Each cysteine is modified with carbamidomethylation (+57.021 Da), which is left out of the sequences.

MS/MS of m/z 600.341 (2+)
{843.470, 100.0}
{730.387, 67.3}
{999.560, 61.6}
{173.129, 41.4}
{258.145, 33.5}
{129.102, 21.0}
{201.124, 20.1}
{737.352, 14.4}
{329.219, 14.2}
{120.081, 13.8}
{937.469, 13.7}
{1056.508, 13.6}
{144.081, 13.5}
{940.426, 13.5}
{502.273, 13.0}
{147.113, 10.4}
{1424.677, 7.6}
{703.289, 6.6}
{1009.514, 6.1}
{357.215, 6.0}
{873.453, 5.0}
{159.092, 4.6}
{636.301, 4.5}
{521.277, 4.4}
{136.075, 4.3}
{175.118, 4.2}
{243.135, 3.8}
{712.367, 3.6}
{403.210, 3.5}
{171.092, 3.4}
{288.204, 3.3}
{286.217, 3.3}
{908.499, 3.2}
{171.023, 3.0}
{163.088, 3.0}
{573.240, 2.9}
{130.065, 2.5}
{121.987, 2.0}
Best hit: SLGVIEVVNNR
Posterior probability: 99%
Molecular formula: C51H90N16O17
Backbone bonds with an ion: 7 of 10
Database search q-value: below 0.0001
Precursor neutral mass: 1198.667 Da
Assigned peaks: y(7) = 843.470; y(6) = 730.387; y(9) = 999.560; a(2) = 173.129; b(3) = 258.145; b(2) = 201.124; a(4) = 329.219; y(4) = 502.273; b(4) = 357.215; y(1) = 175.118; internal IE = 243.135; y(3) = 403.210

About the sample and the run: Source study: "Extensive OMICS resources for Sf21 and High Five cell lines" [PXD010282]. Species in the dataset: Spodoptera frugiperda and Trichoplusia ni. Sample details: strain: High Five; material: cells; extract: tryptic peptides, high pH reversed-phase prefractionated; method: MaxQuant Andromeda peak list, HCD FTMS. Digested with trypsin. Where isotope peaks gave a fragment's charge, it was converted to its singly charged m/z.